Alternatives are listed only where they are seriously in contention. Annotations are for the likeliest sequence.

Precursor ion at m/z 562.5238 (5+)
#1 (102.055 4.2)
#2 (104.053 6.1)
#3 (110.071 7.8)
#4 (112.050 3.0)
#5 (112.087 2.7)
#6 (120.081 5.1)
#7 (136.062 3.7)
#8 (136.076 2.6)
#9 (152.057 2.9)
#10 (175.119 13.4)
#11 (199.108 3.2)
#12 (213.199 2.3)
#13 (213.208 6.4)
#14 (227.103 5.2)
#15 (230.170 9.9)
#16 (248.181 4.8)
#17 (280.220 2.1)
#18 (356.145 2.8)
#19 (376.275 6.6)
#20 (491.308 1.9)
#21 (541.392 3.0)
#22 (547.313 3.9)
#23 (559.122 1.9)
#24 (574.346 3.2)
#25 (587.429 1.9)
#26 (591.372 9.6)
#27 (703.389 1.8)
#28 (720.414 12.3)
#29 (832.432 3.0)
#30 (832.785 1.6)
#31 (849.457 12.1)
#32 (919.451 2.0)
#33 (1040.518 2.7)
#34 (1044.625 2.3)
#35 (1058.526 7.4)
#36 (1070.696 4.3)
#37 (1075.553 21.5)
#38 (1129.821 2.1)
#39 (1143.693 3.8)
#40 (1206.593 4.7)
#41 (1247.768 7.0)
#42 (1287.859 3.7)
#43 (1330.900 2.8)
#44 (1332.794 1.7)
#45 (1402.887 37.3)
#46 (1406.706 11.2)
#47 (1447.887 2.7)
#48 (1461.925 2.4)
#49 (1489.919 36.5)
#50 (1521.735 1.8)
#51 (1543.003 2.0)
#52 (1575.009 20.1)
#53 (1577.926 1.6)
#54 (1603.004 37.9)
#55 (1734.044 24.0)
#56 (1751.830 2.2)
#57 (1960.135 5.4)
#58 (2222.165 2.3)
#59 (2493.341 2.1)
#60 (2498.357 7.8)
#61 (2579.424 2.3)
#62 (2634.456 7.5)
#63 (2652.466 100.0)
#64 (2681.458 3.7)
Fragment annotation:
175.119,y1
591.372,y4
720.414,y5
849.457,y6
1075.553,y8
1206.593,y9
1406.706,y11
1521.735,y12
1751.830,y14
2222.165,y16
587.429,b1
1287.859,b5
1402.887,b6
1489.919,b7
1603.004,b8
1734.044,b9
1960.135,b11
2634.456,b16
574.346,y4-NH3
703.389,y5-NH3
832.432,y6-NH3
1058.526,y8-NH3
1461.925,a7
1575.009,a8
559.122,p-NH3(5+)
199.108,int(PE-CO)
227.103,int(PE)
356.145,int(PEE)
102.055,immonium E
104.053,immonium M
112.087,immonium R-NH3
120.081,immonium F
230.170,whole tag
Candidate peptides: {"(tmt)-K(tmt)LK(tmt)TEDSLMPEEEFLRR": "near certain, 99%"}
Elemental formula: C116[13C]12H213N28[15N]3O36S
Calculated mass: 2807.5824 Da
Intensity explained: 61%
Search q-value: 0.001
Source protein: Splicing factor 3A subunit 1 (SF3A1, Q15459)
Neutral mass: 2807.583 Da

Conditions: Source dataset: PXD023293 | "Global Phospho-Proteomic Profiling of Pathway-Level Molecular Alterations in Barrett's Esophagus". Sample source (organism): Homo sapiens. Experimental condition: material: esophageal biopsy; multiplexed: Barrett's esophagus, paired adjacent normal and non-Barrett's control biopsies. The sample was digested using trypsin. The mass spectrometer was Q Exactive HF-X. Charge deconvolution was applied to those fragments whose charge was readable.